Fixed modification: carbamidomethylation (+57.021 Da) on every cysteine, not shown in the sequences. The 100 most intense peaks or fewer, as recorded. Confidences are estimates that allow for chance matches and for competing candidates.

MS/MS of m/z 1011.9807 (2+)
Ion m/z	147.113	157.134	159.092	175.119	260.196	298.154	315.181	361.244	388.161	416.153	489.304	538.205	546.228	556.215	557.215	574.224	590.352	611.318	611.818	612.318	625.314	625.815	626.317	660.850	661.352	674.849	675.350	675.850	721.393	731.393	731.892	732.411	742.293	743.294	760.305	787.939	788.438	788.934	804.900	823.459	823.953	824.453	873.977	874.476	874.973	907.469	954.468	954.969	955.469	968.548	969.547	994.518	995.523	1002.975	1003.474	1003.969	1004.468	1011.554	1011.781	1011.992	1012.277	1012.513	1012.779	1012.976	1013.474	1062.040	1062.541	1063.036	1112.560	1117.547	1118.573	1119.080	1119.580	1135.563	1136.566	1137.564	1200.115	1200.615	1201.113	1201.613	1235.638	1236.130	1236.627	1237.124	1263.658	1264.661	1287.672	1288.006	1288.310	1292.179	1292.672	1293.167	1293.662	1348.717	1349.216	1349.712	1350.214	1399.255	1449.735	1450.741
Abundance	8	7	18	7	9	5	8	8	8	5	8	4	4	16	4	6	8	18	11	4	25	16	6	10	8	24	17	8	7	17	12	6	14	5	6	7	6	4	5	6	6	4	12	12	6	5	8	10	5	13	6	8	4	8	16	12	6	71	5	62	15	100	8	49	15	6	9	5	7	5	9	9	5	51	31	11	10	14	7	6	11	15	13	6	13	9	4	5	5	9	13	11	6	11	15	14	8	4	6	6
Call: N(+0.98)GGWGTWKPMWMTGATLK
Confidence: very strong, 99%
Other contenders: none close
Mods: deamidation on N1
Theoretical neutral mass: 2021.9492 Da
Mass error: -1.2 ppm
Matched intensity: 28%
Cleavages seen: 12 of 17
Protein's organism: Nematostella vectensis
Precursor neutral mass: 2021.947 Da
Order not fixed by the main ion series: G2-W4, G5-T6, P9-M10, G14-A15
Interpreted peaks:
147.11: y1
159.09: imm. W
260.20: y2
361.24: y3
388.16: a4
416.15: b4
489.30: y5
546.23: a6
556.22: b6-H2O
557.22: b6-H2O M+1
574.22: b6
590.35: y6
721.39: y7
742.29: b7-H2O
743.29: b7-H2O M+1
760.31: b7
907.47: y8
954.47: y17^2
954.97: y17^2 M+1
955.47: y17^2 M+2
1002.98: prec-H2O^2
1003.47: prec-NH3^2
1003.97: prec-NH3^2 M+1
1004.47: prec-NH3^2 M+2
1117.55: y10-H2O
1135.56: y10
1136.57: y10 M+1
1137.56: y10 M+2
1263.66: y11
1264.66: y11 M+1
1449.74: y12
1450.74: y12 M+1

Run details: Species of origin: Nematostella vectensis. Proteins were subjected to digestion with trypsin. MS/MS on Q Exactive, fragmentation by HCD.